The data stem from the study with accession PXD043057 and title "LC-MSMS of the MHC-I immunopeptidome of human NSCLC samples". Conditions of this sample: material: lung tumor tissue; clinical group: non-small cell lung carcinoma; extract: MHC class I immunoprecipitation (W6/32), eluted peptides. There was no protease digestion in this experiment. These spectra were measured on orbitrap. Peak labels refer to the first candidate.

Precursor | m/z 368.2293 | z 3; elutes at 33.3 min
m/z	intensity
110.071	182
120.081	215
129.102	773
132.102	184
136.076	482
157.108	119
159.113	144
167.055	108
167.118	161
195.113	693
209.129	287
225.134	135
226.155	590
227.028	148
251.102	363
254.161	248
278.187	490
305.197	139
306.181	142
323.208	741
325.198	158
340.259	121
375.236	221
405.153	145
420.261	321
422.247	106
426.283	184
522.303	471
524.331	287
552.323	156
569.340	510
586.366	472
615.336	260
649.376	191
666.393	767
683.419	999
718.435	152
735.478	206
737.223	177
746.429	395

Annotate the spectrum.
y1 132.10, internal PP-CO 167.12, internal PP 195.11, b2-NH3 209.13, b2 226.16, b3-H2O 305.20, b3-NH3 306.18, b3 323.21, internal PAR 325.20, b4 420.26, internal PARVQ 552.32, y5-NH3 569.34, y5 586.37, internal PPARVQ 649.38, y6-NH3 666.39, y6 683.42

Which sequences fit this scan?
KPPPPARVQL
Estimated confidence: very strong, 99%